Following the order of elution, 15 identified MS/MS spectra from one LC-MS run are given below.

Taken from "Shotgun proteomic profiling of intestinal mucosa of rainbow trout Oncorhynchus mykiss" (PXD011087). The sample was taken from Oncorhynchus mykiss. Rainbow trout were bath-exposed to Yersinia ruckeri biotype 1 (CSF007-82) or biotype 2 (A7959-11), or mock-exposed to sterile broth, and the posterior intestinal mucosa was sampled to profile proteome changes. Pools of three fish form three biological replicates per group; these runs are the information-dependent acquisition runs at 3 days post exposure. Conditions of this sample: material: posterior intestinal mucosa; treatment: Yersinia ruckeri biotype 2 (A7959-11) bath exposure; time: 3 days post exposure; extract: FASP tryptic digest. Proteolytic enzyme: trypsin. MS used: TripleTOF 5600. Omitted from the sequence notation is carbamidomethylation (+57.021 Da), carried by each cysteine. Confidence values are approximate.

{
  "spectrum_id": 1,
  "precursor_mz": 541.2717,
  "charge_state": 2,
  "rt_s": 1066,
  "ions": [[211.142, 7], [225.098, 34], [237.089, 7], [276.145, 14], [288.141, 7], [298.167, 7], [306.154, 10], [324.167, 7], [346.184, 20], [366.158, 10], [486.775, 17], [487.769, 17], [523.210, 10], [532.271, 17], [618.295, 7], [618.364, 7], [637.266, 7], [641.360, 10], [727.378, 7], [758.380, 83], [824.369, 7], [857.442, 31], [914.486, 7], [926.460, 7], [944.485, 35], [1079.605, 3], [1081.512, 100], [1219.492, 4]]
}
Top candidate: HSVPLSDGNR
Chance of being right: 90%
Alternative assignments: none close
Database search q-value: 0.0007; Observed mass: 1080.529 Da
Matched peaks: 758.380 y7+, 944.485 y9+, 225.098 b2+, 857.442 y8+, 346.184 y3+, 532.271 prec-H2O++, 306.154 b3-H2O+, 211.142 int. PL, 324.167 b3+, 926.460 y9-H2O+

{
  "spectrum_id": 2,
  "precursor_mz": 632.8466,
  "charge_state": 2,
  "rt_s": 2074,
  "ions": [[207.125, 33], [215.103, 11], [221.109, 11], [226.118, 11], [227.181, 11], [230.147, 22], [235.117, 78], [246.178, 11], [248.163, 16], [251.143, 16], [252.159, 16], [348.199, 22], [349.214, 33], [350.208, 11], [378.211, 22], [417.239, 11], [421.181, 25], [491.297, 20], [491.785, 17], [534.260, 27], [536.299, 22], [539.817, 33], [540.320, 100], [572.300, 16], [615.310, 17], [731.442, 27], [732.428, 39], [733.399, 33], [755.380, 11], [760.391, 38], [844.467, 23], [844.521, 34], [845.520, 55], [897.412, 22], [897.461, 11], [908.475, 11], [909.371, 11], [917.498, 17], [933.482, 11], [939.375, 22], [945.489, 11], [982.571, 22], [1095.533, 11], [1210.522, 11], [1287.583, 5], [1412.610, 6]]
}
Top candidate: ADPHLVPSVTTK
Chance of being right: 98%
Alternative assignments: none close
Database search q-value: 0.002; Observed mass: 1263.679 Da
Matched peaks: 844.521 y8+, 539.817 y10++, 349.214 y3+, 534.260 b5+, 731.442 y7+, 421.181 b4+, 230.147 y2-H2O+, 491.297 y9++, 248.163 y2+

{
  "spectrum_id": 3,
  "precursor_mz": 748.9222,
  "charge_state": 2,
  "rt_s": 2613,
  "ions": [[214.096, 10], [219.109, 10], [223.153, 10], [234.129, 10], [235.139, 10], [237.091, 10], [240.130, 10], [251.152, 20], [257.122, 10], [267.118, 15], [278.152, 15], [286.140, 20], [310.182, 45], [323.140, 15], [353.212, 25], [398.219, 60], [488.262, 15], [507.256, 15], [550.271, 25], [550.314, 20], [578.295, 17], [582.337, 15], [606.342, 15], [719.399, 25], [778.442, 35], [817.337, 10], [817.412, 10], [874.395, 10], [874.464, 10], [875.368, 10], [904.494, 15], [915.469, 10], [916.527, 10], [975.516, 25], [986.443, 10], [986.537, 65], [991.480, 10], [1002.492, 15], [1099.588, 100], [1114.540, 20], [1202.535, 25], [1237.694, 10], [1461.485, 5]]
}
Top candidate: FLHIAHGQALVYK
Chance of being right: 99%
Alternative assignments: none close
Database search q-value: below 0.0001; Observed mass: 1495.830 Da
Matched peaks: 986.537 y9+, 398.219 b3+, 310.182 y2+, 778.442 y7+, 719.399 b6+, 975.516 b9+, 550.314 y10++, 488.262 b9++, 582.337 b5+, 904.494 b8+

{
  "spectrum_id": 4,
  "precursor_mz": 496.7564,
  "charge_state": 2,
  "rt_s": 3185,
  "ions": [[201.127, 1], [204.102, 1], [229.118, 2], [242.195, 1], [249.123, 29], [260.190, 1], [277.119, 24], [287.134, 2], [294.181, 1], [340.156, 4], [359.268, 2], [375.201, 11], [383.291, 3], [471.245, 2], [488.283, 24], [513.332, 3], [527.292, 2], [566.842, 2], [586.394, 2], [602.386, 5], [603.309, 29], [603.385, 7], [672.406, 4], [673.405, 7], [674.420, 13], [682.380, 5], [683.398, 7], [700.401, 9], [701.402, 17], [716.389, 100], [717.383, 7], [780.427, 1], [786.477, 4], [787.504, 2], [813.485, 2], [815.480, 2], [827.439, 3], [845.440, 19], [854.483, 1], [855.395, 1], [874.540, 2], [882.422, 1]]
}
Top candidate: FELDIAER
Chance of being right: 99%
Alternative assignments: none close
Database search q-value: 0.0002; Observed mass: 991.498 Da
Matched peaks: 716.389 y6+, 603.309 y5+, 249.123 a2+, 277.119 b2+, 488.283 y4+, 845.440 y7+, 375.201 y3+, 827.439 y7-H2O+, 229.118 int. LD, 287.134 y2-NH3+, 471.245 int. ELDI

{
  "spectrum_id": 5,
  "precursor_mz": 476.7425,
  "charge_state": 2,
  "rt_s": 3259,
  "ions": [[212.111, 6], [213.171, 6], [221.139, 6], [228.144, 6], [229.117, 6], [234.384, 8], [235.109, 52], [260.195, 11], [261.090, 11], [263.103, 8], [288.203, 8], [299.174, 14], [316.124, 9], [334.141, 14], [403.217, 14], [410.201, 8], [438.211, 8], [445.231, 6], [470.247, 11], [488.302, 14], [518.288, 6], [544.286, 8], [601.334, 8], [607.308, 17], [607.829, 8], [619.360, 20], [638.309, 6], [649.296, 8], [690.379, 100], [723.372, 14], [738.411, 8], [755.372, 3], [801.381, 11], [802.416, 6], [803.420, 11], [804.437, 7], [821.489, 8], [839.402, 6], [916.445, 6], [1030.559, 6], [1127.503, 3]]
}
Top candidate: DFAMEVIK
Chance of being right: 90%
Alternative assignments: none close
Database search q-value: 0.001; Observed mass: 951.470 Da
Matched peaks: 690.379 y6+, 235.109 a2+, 619.360 y5+, 334.141 b3+, 488.302 y4+, 260.195 y2+, 261.090 int. ME, 316.124 b3-H2O+, 263.103 b2+, 601.334 y5-H2O+, 229.117 int. EV

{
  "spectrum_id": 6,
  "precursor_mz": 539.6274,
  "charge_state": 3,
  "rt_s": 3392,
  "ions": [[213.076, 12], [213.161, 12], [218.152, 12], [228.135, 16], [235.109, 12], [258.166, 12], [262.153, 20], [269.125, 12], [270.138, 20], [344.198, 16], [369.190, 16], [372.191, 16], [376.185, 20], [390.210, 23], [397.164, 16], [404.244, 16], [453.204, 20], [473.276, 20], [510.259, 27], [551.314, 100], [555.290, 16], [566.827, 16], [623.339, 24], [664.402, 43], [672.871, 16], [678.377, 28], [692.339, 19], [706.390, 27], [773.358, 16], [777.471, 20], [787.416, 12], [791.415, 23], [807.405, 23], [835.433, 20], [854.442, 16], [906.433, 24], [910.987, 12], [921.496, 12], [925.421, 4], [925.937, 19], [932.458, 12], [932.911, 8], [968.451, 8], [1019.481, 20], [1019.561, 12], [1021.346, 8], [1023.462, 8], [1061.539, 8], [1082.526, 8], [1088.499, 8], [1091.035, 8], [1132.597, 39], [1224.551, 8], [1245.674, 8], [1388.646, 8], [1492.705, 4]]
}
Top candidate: GSGAVILLDVHTYSGK
Chance of being right: 90%
Alternative assignments: none close
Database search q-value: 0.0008; Observed mass: 1615.860 Da
Matched peaks: 1132.597 y10+, 510.259 y9++, 623.339 y11++, 906.433 y8+, 791.415 y7+, 692.339 y6+, 228.135 int. GAV, 672.871 y12++, 372.191 b5+, 1245.674 y11+

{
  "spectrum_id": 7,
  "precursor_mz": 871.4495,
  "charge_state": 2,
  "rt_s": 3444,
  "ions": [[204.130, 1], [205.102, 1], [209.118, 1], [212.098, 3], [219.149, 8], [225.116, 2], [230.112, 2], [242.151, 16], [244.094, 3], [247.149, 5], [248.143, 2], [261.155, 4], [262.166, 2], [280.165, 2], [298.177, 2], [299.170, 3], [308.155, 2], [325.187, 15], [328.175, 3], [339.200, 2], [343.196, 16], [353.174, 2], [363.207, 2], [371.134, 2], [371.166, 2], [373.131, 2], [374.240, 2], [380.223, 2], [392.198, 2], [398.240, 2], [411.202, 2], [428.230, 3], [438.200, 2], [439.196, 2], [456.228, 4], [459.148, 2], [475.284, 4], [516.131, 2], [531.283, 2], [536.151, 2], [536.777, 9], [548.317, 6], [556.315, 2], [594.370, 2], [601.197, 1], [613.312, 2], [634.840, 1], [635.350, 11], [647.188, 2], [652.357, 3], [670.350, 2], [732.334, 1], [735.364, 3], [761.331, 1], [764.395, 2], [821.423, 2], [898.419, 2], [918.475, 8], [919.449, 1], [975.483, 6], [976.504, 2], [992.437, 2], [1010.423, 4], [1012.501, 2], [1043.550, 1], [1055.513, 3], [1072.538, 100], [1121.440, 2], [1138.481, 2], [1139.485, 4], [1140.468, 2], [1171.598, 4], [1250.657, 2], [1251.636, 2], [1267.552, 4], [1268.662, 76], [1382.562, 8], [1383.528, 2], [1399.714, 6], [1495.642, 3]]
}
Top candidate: IQTMPVPGPGESPLYR
Chance of being right: 99%
Alternative assignments: none close
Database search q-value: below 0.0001; Observed mass: 1740.884 Da
Matched peaks: 1072.538 y10+, 1268.662 y12+, 242.151 b2+, 343.196 b3+, 325.187 b3-H2O+, 635.350 y5+, 536.777 y10++, 918.475 y8+, 975.483 y9+, 548.317 y4+, 1399.714 y13+, 1171.598 y11+, 456.228 b4-H2O+, 1055.513 y10-NH3+, 652.357 b6-H2O+, 531.283 y4-NH3+, 230.112 int. QT, 280.165 int. SPL-H2O, 821.423 y7+, 438.200 int. PGPGE, 298.177 int. SPL, 670.350 b6+, 764.395 y6+, 1250.657 y12-H2O+, 1251.636 y12-NH3+, 634.840 y12++

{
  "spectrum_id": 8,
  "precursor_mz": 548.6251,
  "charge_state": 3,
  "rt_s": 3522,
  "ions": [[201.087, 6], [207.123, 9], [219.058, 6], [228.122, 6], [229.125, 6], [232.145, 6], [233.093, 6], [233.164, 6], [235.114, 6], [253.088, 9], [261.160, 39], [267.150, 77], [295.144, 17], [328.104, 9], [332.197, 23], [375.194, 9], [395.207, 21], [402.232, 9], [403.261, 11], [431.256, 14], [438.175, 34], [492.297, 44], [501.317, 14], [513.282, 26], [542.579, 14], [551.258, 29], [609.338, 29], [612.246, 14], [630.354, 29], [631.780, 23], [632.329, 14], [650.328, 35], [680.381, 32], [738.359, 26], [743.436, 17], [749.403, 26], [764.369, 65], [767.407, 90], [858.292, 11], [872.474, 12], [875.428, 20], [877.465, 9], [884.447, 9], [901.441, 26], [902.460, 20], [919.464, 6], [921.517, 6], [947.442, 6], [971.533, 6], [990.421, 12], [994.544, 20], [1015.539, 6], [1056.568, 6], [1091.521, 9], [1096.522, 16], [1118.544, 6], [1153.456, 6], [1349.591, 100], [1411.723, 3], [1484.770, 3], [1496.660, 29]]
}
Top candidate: DHGGAIVNISATLGYR
Chance of being right: 99%
Alternative assignments: none close
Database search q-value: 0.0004; Observed mass: 1642.853 Da
Matched peaks: 767.407 y7+, 764.369 b8+, 650.328 b7+, 438.175 b5+, 680.381 y6+, 551.258 b6+, 630.354 y12-H2O++, 609.338 y5+, 749.403 y7-H2O+, 395.207 y3+, 994.544 y9+, 253.088 b2+, 375.194 y7-H2O++, 877.465 b9+, 947.442 b10-NH3+, 1118.544 b12-H2O+

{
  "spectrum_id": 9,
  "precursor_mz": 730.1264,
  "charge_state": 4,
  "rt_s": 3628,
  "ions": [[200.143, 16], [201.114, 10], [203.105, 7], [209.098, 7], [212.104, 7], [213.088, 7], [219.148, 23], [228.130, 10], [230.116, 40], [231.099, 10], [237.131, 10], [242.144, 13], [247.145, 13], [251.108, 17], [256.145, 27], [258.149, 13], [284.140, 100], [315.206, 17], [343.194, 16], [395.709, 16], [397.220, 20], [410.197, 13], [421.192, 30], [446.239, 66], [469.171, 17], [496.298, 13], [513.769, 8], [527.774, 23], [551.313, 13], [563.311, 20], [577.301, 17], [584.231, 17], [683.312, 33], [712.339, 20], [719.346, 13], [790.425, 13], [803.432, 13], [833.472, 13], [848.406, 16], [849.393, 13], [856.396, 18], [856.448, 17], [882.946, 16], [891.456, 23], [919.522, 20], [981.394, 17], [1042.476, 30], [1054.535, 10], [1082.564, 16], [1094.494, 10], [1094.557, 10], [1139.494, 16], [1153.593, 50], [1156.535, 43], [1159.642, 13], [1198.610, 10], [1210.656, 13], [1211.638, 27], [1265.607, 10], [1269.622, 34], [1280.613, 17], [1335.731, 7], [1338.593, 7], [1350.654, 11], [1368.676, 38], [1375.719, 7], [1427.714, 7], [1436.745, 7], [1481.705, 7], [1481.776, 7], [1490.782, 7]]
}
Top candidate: TGALKPAHDYVPWIVINGEHTDDLQK
Chance of being right: 90%
Alternative assignments: none close
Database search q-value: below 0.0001; Observed mass: 2916.476 Da
Matched peaks: 446.239 b9++, 1153.593 b11+, 1156.535 y10+, 230.116 b3+, 1368.676 y12+, 1269.622 y11+, 683.312 int. PAHDYV, 1042.476 y9+, 527.774 b10++, 891.456 b9+, 577.301 b11++, 469.171 int. HTDD, 343.194 b4+, 882.946 y15++, 1139.494 y10-NH3+, 719.346 y6+, 258.149 y2-NH3+, 551.313 b6-NH3+, 1350.654 y12-H2O+, 1054.535 b10+, 1265.607 b23++, 212.104 b3-H2O+, 1436.745 b13+, 1481.776 y13+

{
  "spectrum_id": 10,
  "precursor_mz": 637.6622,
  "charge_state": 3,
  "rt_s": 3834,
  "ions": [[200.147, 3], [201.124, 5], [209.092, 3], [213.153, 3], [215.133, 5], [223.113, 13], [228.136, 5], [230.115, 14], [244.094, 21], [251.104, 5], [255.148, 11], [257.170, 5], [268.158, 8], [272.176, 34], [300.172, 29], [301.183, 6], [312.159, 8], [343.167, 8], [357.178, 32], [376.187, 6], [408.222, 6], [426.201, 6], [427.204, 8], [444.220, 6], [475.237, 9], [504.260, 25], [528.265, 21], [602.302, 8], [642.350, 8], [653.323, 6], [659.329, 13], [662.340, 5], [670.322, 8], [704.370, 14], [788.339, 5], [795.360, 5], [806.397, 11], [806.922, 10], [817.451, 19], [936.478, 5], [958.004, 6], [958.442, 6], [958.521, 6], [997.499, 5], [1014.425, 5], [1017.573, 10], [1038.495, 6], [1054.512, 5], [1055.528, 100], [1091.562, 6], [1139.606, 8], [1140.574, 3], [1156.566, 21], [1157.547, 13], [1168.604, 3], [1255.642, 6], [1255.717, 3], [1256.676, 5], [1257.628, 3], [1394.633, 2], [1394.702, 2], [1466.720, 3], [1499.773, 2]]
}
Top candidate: IWLDQVTPGLEHNFNK
Chance of being right: 90%
Alternative assignments: none close
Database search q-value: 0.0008; Observed mass: 1909.965 Da
Matched peaks: 1055.528 y9+, 272.176 a2+, 357.178 int. LDQ, 300.172 b2+, 528.265 y9++, 1156.566 y10+, 659.329 y5+, 806.397 y14++, 1038.495 y9-NH3+, 1255.642 y11+, 408.222 y3+, 936.478 b8-NH3+

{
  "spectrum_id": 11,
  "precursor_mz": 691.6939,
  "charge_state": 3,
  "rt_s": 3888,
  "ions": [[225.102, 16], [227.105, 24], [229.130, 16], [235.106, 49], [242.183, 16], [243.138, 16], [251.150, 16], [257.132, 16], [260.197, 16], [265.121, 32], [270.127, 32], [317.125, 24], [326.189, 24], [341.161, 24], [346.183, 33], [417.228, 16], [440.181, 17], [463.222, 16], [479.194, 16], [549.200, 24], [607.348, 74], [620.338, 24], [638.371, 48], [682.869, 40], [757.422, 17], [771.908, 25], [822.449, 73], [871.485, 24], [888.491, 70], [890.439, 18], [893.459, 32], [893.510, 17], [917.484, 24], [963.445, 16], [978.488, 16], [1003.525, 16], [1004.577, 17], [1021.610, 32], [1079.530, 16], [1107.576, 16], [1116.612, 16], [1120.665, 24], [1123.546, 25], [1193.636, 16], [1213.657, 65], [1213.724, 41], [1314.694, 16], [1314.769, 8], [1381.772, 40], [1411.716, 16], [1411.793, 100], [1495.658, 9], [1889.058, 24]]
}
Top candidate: GQMITMPTPLDHINLHVR
Chance of being right: 90%
Alternative assignments: none close
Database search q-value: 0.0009; Observed mass: 2072.060 Da
Matched peaks: 1411.793 y12+, 607.348 y10++, 822.449 y14++, 1213.657 y10+, 638.371 y5+, 771.908 y13++, 317.125 b3+, 871.485 y7-NH3+, 1003.525 y8+, 1116.612 y9+, 1314.694 y11+

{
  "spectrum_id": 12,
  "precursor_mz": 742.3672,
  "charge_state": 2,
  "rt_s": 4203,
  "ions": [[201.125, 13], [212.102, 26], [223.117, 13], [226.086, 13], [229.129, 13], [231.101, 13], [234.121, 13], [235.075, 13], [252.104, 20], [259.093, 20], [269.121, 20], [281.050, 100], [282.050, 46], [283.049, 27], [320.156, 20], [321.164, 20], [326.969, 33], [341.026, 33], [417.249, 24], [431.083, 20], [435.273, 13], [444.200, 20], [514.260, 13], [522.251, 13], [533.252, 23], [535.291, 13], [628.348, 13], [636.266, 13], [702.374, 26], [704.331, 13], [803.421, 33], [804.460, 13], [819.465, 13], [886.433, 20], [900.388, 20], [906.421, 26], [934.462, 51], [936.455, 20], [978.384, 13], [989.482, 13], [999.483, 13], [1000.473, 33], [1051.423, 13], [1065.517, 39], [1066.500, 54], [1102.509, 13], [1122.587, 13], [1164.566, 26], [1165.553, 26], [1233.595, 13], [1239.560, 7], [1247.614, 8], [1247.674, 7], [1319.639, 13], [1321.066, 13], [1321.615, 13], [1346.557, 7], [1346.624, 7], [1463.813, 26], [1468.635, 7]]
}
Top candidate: GVYVMMTGLDLER
Chance of being right: 99%
Alternative assignments: none close
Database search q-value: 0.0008; Observed mass: 1482.720 Da
Matched peaks: 934.462 y8+, 1065.517 y9+, 803.421 y7+, 702.374 y6+, 1164.566 y10+, 417.249 y3+, 533.252 y9++, 320.156 b3+, 514.260 y4-H2O+

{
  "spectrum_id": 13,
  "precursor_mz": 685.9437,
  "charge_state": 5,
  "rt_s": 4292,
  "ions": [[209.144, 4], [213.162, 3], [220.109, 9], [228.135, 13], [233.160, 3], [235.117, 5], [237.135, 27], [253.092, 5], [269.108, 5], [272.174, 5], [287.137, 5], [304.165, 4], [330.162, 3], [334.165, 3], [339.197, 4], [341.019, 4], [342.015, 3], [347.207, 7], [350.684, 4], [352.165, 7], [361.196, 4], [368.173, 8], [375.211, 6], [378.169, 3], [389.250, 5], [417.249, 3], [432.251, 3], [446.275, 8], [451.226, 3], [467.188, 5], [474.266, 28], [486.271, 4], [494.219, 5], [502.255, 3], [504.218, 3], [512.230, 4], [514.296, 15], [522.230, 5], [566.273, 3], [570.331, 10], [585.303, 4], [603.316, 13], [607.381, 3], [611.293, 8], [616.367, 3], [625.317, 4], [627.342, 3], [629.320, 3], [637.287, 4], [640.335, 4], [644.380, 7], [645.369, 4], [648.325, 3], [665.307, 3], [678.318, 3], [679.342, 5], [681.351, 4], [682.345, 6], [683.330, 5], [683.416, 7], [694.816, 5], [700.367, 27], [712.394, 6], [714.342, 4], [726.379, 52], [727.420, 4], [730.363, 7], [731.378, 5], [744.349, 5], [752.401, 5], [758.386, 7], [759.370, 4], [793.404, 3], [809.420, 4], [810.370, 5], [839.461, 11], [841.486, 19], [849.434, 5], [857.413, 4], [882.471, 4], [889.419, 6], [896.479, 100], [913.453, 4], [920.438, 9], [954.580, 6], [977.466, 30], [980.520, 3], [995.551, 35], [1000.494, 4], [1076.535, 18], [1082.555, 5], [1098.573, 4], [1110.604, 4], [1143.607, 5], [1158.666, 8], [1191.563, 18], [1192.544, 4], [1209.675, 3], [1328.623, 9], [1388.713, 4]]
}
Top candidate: VHMGSVFMPHGLGHLLGIDVHDVGGYPEGIER
Chance of being right: 99%
Alternative assignments: none close
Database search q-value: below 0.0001; Observed mass: 3424.682 Da
Matched peaks: 977.466 y9+, 474.266 y4+, 700.367 y6+, 237.135 b2+, 1076.535 y10+, 1191.563 y11+, 228.135 int. GLG, 603.316 y5+, 1328.623 y12+, 920.438 y8+, 611.293 b6+, 368.173 b3+, 682.345 prec-H2O^5, 889.419 b8+, 744.349 b14++, 683.330 y6-NH3+, 467.188 int. DVHD, 287.137 y2-NH3+, 494.219 b5-H2O+, 304.165 y2+, 350.684 y6++, 913.453 y17++, 585.303 y5-H2O+, 714.342 y13++, 512.230 b5+, 417.249 y3+, 451.226 int. VHDV
Likely also present: LVGFISAIPANIR, charge 2, m/z 685.91; its peaks: 570.331 y5+, 683.416 y6+, 841.486 y8+, 1158.666 y11+

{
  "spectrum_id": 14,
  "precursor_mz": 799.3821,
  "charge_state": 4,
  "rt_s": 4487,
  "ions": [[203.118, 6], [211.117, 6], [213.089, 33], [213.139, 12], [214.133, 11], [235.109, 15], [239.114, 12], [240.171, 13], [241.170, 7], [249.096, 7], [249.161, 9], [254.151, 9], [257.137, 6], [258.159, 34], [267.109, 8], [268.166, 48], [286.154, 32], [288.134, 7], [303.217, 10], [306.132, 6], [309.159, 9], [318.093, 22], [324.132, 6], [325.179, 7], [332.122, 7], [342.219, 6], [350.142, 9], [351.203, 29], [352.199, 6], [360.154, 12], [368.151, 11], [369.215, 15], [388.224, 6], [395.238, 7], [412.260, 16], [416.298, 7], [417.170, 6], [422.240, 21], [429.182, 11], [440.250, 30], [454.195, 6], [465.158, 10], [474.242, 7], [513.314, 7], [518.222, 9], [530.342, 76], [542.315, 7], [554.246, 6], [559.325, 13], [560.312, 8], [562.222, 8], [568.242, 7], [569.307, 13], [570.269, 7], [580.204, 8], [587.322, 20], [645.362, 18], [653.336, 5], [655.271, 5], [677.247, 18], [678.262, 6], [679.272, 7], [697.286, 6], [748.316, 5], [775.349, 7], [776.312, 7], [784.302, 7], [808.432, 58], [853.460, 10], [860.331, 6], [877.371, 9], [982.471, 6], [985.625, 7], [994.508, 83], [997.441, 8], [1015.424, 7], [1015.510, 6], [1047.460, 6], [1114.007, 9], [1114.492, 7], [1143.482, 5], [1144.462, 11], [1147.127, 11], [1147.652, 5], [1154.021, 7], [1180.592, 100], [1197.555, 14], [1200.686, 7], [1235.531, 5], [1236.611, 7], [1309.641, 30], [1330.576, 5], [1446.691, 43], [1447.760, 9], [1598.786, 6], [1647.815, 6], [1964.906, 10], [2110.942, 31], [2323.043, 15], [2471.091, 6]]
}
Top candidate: VWPGLTAFPDFSDDVTHEWWYDNLKR
Chance of being right: 90%
Alternative assignments: none close
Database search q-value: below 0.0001; Observed mass: 3193.499 Da
Matched peaks: 1180.592 y8+, 994.508 y7+, 530.342 y4+, 808.432 y6+, 268.166 int. PGL, 1446.691 y10+, 258.159 a2+, 286.154 b2+, 2110.942 y16+, 440.250 int. PGLTA, 1309.641 y9+, 318.093 int. SDD, 587.322 int. PGLTAF, 645.362 y5+, 369.215 int. PGLT, 2323.043 y18+, 360.154 int. FPD, 303.217 y2+, 513.314 y4-NH3+, 416.298 y3+, 1047.460 y16-NH3++

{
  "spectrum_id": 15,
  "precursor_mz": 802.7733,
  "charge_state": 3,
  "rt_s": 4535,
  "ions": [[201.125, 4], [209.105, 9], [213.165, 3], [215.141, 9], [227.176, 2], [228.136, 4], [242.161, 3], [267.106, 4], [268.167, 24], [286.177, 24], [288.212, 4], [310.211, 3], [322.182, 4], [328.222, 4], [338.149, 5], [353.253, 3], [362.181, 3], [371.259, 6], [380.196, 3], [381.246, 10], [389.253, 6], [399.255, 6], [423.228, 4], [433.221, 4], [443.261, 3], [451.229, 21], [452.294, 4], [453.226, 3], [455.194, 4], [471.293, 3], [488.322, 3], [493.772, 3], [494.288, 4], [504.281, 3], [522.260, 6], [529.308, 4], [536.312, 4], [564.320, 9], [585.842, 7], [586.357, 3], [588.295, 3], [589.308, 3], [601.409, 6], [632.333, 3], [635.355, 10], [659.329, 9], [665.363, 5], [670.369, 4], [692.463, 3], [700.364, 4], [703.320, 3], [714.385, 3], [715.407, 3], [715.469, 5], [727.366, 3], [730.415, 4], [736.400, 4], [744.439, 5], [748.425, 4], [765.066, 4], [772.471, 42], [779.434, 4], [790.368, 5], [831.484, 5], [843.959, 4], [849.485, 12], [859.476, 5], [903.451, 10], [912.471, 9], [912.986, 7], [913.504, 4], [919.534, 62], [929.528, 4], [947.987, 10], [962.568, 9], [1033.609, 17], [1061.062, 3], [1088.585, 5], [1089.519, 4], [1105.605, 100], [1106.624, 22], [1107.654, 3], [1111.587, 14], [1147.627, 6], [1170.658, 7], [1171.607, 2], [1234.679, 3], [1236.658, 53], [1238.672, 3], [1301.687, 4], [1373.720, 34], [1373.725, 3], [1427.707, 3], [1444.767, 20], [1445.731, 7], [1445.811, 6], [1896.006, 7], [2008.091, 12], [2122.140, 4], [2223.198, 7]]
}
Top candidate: IATIIAHELAHMWFGNLVTLR
Chance of being right: 99%
Alternative assignments: none close
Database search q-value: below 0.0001; Observed mass: 2405.298 Da
Matched peaks: 1105.605 y9+, 919.534 y8+, 1236.658 y10+, 772.471 y7+, 1373.720 y11+, 286.177 b3+, 268.167 b3-H2O+, 451.229 int. IAHE, 1444.767 y12+, 1033.609 b10+, 1111.587 y19++, 849.485 b8+, 2008.091 y17+, 903.451 b16++, 381.246 b4-H2O+, 947.987 y16++, 912.471 y15++, 215.141 int. TI, 209.105 int. AH, 962.568 b9+, 585.842 b11++, 1170.658 b11+, 601.409 y5+, 389.253 y3+, 399.255 b4+, 338.149 int. AHE, 1088.585 y9-NH3+, 831.484 b8-H2O+, 201.125 int. VT, 779.434 y13++, 843.959 y14++, 228.136 int. NL, 328.222 int. TII, 1301.687 b12+, 362.181 int. HEL-H2O, 471.293 y4-NH3+, 488.322 y4+, 310.211 int. TII-H2O, 453.226 int. LAHM, 380.196 int. HEL, 1061.062 y18++, 1427.707 y12-NH3+, 227.176 int. II